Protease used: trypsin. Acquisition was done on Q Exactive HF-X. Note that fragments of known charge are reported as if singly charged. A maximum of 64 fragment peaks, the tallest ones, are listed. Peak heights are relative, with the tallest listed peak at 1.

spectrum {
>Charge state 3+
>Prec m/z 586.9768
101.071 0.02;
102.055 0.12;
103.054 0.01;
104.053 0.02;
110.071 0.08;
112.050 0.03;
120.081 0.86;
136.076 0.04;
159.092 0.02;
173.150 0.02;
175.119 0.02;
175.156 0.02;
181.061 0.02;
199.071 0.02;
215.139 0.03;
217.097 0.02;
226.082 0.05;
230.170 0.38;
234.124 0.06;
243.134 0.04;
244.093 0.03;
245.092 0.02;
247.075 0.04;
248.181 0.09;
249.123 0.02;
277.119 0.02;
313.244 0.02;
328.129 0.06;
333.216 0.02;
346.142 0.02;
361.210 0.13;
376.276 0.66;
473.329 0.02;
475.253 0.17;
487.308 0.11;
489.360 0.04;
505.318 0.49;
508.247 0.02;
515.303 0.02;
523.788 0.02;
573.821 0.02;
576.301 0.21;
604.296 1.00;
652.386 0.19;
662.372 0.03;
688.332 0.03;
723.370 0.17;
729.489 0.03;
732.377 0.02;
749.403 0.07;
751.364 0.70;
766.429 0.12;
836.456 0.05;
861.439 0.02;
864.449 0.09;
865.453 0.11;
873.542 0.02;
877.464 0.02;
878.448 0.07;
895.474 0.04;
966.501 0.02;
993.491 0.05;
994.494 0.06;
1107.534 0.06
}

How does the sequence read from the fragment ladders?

Precursor: m/z 586.9768; charge: 3+; neutral mass: 1757.909 Da.

Stepping through the y ions from the C-terminus, beginning from water plus a proton (19.018):
y1 376.276: +357.258 = K(+229.16)
y2 505.318: +129.042 = E
y3 652.386: +147.068 = F
y4 766.429: +114.043 = N
y5 895.474: +129.045 = E
MH+ minus the last y ion: 863.44 = a stretch of undetermined residues

Starting from a proton (1.007), the b series reads from the N-terminus:
b1 361.210: +360.203 = M with the terminal +229.16
b2 475.253: +114.043 = N
b3 604.296: +129.043 = E
b4 751.364: +147.068 = F
b5 864.449: +113.085 = L/I
b6 993.491: +129.042 = E
b7 1107.534: +114.043 = N
From the last b ion to the whole peptide (MH+, less water): 633.37 = a stretch of undetermined residues

The peptide matched here is (+229.16)-MNEFLENFEK(+229.16); its mass is calculated as 1757.906 Da. Caveat: nothing in these steps tells L from I.

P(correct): 0.99
Identified fragments: 102.055 (imm. E), 104.053 (imm. M), 120.081 (imm. F), 215.139 (int. LE-CO), 226.082 (int. NE-H2O), 230.170 (whole tag), 243.134 (int. LE), 244.093 (int. NE), 249.123 (int. EF-CO), 277.119 (int. EF), 333.216 (a1), 361.210 (b1), 376.276 (y1), 475.253 (b2), 487.308 (y2-H2O), 505.318 (y2), 576.301 (a3), 604.296 (b3), 652.386 (y3), 723.370 (a4), 749.403 (y4-NH3), 751.364 (b4), 766.429 (y4), 836.456 (a5), 864.449 (b5), 877.464 (y5-H2O), 878.448 (y5-NH3), 895.474 (y5), 993.491 (b6), 1107.534 (b7)